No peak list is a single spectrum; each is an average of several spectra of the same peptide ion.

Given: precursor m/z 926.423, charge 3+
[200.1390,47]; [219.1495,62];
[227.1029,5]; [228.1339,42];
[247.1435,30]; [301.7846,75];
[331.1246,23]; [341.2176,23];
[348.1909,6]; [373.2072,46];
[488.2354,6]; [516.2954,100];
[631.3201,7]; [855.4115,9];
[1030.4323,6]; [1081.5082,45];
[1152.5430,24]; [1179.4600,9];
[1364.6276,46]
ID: VFTNDFAALMSDTPDAPESHDPLMR
Estimated probability: 90%
Modified residues: none | Molecular formula: C120H181N31O41S2 | Calculated mass: 2776.2473 Da | Explained intensity: 59% | Backbone bonds with an ion: 8 of 24 | Organism: Escherichia coli | Order not shown by the fragments: V1-F2, N4-T13, P14-D15, P17-E18, S19-H20, P22-R25
Marked peaks:
- 516.2954: y4+
- 631.3201: y5+
- 855.4115: y7+
- 1081.5082: y9+
- 1152.5430: y10+
- 1364.6276: y12+
- 247.1435: b2+
- 348.1909: b3+
- 219.1495: a2+
- 227.1029: internal PE
- 331.1246: internal TND

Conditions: The sample was obtained from Escherichia coli. How were the ions fragmented? By HCD.